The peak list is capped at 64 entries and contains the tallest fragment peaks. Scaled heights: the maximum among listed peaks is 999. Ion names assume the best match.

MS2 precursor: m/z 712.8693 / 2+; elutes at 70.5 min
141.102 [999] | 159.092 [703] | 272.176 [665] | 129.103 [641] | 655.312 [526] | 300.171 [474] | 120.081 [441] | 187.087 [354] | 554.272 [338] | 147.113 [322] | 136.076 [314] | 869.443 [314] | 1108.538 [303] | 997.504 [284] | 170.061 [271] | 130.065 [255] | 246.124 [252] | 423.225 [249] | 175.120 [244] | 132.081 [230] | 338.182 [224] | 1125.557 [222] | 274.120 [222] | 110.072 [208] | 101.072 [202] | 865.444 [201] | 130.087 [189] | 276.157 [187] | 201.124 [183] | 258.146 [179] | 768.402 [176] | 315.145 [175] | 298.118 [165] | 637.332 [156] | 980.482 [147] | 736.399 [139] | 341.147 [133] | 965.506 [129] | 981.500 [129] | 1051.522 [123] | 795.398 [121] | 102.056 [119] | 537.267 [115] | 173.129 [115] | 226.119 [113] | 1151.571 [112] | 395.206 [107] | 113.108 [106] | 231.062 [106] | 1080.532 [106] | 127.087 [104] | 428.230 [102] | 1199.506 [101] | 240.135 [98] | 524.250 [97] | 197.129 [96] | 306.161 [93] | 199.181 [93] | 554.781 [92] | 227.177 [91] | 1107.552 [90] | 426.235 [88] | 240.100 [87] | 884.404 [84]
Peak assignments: 147.113 y1+ +K; 276.157 y2+ +E; 423.225 y3+ +F; 655.312 y5+ +TM; 768.402 y6+ +I; 869.443 y7+ +T; 997.504 y8+ +Q; 1125.557 y9+ +Q; 300.171 b2+ +IW; 428.230 b3+ +Q; 129.103 y1-H2O+; 130.087 y1-NH3+; 258.146 y2-H2O+; 980.482 y8-NH3+; 1107.552 y9-H2O+; 1108.538 y9-NH3+; 272.176 a2+; 315.145 int WQ; 101.072 imm. Q; 102.056 imm. E; 120.081 imm. F; 159.092 imm. W
Peptide call: IWQQTITMFEK
Certainty: 0.99
Formula: C66H101N15O18S | Explained intensity: 48% | Observed mass: 1423.724 Da | Order not shown by the fragments: I1-W2, T7-M8
Another precursor seems to contribute: SWADGLTLQDYR (2+, m/z 712.84): 175.120 y1+; 274.120 b2+; 338.182 y2+; 795.398 y6+; 965.506 y8+; 1080.532 y9+; 1151.571 y10+

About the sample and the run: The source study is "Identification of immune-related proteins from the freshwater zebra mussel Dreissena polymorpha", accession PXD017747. Material from Dreissena polymorpha was analysed. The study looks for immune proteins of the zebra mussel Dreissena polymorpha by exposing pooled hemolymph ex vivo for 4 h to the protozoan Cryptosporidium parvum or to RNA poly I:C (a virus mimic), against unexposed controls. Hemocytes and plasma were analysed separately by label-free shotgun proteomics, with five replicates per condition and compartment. Cleaved with trypsin. Note that the instrument was Q Exactive HF.